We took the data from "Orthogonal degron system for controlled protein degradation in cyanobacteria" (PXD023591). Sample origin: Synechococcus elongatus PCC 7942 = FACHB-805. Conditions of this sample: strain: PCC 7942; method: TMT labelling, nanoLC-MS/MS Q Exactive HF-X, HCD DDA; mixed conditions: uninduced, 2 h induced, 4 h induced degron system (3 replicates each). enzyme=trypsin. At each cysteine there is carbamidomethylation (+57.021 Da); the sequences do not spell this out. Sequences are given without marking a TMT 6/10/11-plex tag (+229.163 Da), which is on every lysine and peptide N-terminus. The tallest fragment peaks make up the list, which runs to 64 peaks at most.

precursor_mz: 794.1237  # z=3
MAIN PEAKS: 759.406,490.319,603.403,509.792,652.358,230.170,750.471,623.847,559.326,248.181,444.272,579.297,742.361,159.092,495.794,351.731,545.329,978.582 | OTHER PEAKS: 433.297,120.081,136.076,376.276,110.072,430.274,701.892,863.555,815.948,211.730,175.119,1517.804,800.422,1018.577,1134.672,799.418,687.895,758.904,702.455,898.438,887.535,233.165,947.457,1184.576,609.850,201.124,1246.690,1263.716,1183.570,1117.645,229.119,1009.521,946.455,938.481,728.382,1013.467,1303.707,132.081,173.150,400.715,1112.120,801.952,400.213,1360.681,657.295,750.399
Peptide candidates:
1. KDGQMVEGVDIFLGGK (99%)
Mods: only the fixed ones | Molecular formula: C98[13C]12H181N22[15N]3O30S | Theoretical neutral mass: 2379.3441 Da | Error: +2.2 ppm | Explained intensity: 68% | Taxon: Synechococcus elongatus | Neutral mass: 2379.349 Da
Peak labels: {"imm. F": 120.08, "internal VE-CO": 201.12, "internal VE": 229.12, "intact tag": 230.17, "b2++": 351.73, "y1": 376.28, "y2": 433.30, "b4++": 444.27, "y3": 490.32, "b5++": 509.79, "b6++": 559.33, "y4": 603.40, "b7++": 623.85, "b8++": 652.36, "b9++": 701.89, "b2": 702.46, "b10-H2O++": 750.40, "y5": 750.47, "b10++": 759.41, "b11++": 815.95, "y6": 863.56, "b4": 887.54, "y7": 978.58, "b5": 1018.58, "b6": 1117.65, "y9": 1134.67, "b7": 1246.69, "y10": 1263.72, "b8": 1303.71, "b10": 1517.80}
Likely co-fragmented peptide: SFDYPVAWGIDLQSEHER (3+), giving y1 175.12, b3 579.30, y5 657.30, b4 742.36, y7 898.44, b6 938.48, b7 1009.52, y8 1013.47, y10 1183.57